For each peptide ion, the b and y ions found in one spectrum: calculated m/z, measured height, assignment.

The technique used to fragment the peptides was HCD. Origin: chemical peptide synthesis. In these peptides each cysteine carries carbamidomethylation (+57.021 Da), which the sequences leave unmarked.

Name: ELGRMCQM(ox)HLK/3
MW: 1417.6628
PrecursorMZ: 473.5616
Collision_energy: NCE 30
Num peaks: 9
147.113 506 y1
260.197 392 y2
397.256 222 y3
544.291 211 y4
588.775 999 y9^2+
636.786 165 b10^2+
645.317 216 y10^2+
672.350 123 y5
832.380 64 y6

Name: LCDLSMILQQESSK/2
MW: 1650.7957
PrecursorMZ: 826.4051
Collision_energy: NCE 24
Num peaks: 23
147.113 55 y1
234.145 72 y2
274.122 428 b2
321.177 183 y3
389.149 702 b3
450.219 145 y4
502.233 279 b4
578.278 299 y5
589.265 69 b5
706.337 486 y6
720.305 264 b6
769.863 143 y13^2+
819.421 999 y7
833.390 315 b7
932.505 601 y8
946.474 132 b8
1063.545 491 y9
1074.532 62 b9
1150.577 856 y10
1202.591 47 b10
1263.661 194 y11
1331.633 49 b11
1378.688 433 y12

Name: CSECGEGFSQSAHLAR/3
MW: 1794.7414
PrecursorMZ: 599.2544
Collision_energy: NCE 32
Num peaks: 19
175.119 417 y1
246.156 331 y2
248.070 439 b2
359.240 362 y3
377.113 477 b3
435.233 449 y8^2+
496.299 519 y4
508.767 98 y9^2+
537.278 706 y10^2+
567.336 362 y5
630.310 652 y12^2+
654.368 999 y6
710.325 580 y13^2+
774.847 135 y14^2+
782.427 384 y7
869.459 941 y8
1016.527 133 y9
1073.549 443 y10
1259.613 235 y12

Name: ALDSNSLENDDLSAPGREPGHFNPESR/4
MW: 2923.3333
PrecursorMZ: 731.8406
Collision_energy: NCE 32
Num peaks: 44
175.119 105 y1
185.128 389 b2
262.151 221 y2
300.155 161 b3
387.187 67 b4
443.712 47 y7^2+
488.246 165 y4
493.908 78 y13^3+
501.230 27 b5
517.587 30 y14^3+
520.749 131 y9^2+
546.597 22 y15^3+
584.292 32 y16^3+
585.270 38 y10^2+
588.262 52 b6
602.289 136 y5
622.634 41 y17^3+
660.977 36 y18^3+
663.321 27 y11^2+
691.832 60 y12^2+
698.991 61 y19^3+
701.346 34 b7
740.358 999 y13^2+
742.005 59 y20^3+
749.358 136 y6
775.877 318 y14^2+
779.700 58 y21^3+
808.711 31 y22^3+
819.393 819 y15^2+
875.736 34 y24^3+
875.935 375 y16^2+
878.411 23 b17^2+
886.417 50 y7
933.448 290 y17^2+
990.962 197 y18^2+
991.458 298 b19^2+
1040.491 202 y9
1047.983 284 y19^2+
1088.499 25 b21^2+
1112.504 249 y20^2+
1169.046 91 y21^2+
1169.533 134 y10
1174.486 34 b11
1212.562 39 y22^2+

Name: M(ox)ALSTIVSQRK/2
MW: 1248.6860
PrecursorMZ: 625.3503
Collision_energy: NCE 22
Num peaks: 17
147.113 126 y1
219.080 539 b2
332.164 704 b3
419.196 178 b4
431.272 63 y3
459.772 78 y8^2+
516.314 349 y9^2+
518.305 408 y4
520.244 56 b5
552.298 118 b10^2+
617.373 680 y5
633.328 99 b6
730.457 205 y6
831.505 375 y7
918.537 999 y8
1031.621 272 y9
1102.658 57 y10